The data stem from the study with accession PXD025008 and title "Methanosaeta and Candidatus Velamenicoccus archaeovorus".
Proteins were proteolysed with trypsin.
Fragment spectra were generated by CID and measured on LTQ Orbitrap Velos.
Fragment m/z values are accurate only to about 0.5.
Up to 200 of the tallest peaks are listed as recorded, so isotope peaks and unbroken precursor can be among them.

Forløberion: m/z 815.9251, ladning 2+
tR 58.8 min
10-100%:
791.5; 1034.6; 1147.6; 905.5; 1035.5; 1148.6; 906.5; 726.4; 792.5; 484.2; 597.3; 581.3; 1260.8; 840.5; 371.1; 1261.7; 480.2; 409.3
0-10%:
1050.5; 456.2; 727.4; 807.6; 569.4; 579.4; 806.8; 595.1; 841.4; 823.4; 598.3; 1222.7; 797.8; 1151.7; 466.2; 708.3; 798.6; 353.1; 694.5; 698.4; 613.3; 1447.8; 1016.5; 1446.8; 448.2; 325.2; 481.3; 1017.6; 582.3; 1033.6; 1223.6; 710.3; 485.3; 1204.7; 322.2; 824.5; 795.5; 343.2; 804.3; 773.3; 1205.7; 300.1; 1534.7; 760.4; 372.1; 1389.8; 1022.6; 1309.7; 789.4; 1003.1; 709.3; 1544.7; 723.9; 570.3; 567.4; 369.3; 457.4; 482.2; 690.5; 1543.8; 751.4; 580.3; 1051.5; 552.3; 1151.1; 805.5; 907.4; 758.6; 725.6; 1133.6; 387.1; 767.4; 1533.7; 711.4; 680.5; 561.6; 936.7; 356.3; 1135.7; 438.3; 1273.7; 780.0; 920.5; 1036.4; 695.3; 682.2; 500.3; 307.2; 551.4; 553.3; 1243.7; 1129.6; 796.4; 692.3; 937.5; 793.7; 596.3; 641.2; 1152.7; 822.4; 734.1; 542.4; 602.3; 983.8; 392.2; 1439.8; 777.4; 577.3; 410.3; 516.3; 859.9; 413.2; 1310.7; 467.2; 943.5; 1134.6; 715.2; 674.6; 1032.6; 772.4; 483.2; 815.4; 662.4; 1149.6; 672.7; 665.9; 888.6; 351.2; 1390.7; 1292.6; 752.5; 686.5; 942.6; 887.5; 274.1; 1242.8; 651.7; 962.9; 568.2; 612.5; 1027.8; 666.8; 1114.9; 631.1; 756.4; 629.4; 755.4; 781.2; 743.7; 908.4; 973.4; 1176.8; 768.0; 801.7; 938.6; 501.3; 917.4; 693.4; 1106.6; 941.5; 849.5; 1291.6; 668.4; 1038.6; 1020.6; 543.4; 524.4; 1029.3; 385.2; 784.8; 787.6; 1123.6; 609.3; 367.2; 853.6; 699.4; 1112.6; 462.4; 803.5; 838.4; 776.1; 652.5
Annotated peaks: 791.5 (y7); 1034.6 (y9); 1147.6 (y10); 905.5 (y8); 1035.5 (y9 isotope); 1148.6 (y10 isotope); 906.5 (y8 isotope); 726.4 (b7); 792.5 (y7 isotope); 484.2 (b5); 597.3 (b6); 581.3 (y5); 1260.8 (y11); 840.5 (b8); 371.1 (b4); 1261.7 (y11 isotope); 480.2 (y4); 409.3 (y3); 1050.5 (b10); 456.2 (a5); 727.4 (b7 isotope); 569.4 (a6); 579.4 (b6-H2O); 841.4 (b8 isotope); 823.4 (b8-NH3); 598.3 (b6 isotope); 1222.7 (b12); 1151.7 (b11); 466.2 (b5-H2O); 708.3 (b7-H2O); 353.1 (b4-H2O); 694.5 (y6); 698.4 (a7); 1447.8 (y13 isotope); 1016.5 (y9-H2O); 1446.8 (y13); 481.3 (y4 isotope); 582.3 (y5 isotope); 1033.6 (b10-NH3); 1223.6 (b12 isotope); 485.3 (b5 isotope); 1204.7 (b12-H2O); 322.2 (y2); 824.5 (b8-NH3 isotope); 343.2 (a4); 773.3 (y7-H2O); 372.1 (b4 isotope); 1389.8 (y12); 1309.7 (b13); 709.3 (b7-H2O isotope); 723.9 (y13^2+); 580.3 (b6-H2O isotope); 1051.5 (b10 isotope); 695.3 (y6 isotope); 1152.7 (b11 isotope); 410.3 (y3 isotope); 1310.7 (b13 isotope); 467.2 (b5-H2O isotope); 1390.7 (y12 isotope)
Assignment: PSGEIIENPITASFR (confidence 0.99)
Calculated mass: 1629.8362 Da
Mass error: -0.4 ppm
Measured neutral mass: 1629.836 Da
Order taken from the database: P1-S2, F14-R15